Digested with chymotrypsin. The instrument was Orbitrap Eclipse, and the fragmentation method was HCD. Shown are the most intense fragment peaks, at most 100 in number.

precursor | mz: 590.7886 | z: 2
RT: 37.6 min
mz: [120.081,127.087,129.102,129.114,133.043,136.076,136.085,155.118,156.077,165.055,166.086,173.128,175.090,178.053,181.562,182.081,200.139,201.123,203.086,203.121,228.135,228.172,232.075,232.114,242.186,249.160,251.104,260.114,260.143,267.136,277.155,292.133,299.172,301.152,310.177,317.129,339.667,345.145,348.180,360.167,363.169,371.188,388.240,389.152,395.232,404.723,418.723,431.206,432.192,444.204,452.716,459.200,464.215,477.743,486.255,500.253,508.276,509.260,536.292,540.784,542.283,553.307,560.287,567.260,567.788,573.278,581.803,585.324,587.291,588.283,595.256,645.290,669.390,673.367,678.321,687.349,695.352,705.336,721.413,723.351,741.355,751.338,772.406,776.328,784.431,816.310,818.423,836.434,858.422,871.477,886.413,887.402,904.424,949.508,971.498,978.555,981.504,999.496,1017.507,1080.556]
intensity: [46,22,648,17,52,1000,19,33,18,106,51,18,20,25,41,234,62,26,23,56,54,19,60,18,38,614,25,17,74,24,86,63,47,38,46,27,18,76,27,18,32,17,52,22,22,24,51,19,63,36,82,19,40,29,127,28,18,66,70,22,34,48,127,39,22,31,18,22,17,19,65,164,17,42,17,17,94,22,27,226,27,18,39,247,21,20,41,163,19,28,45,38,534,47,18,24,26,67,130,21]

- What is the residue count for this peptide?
  A total of 9 residues.

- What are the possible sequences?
  YLKMKGDYY
Reliability: high

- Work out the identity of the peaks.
  136.076  imm Y
249.160  a2
904.424  y7
776.328  y6
182.081  y1
645.290  y5
836.434  b7
1017.507  y8
277.155  b2
452.716  y7++
345.145  y2
260.143  int(KM)
536.292  b4
999.496  b8
509.260  y8++
432.192  int(MKGD)
388.240  int(KMK)
418.723  b7++
886.413  y7-H2O
818.423  b7-H2O
464.215  int(KGDY)
242.186  int(LK)
301.152  int(KGD)
887.402  y7-NH3
444.204  y7-NH3++
500.253  b8++
721.413  b6
971.498  a8

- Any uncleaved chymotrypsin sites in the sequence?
  3, on the C-terminal side of Y1, L2 and Y8.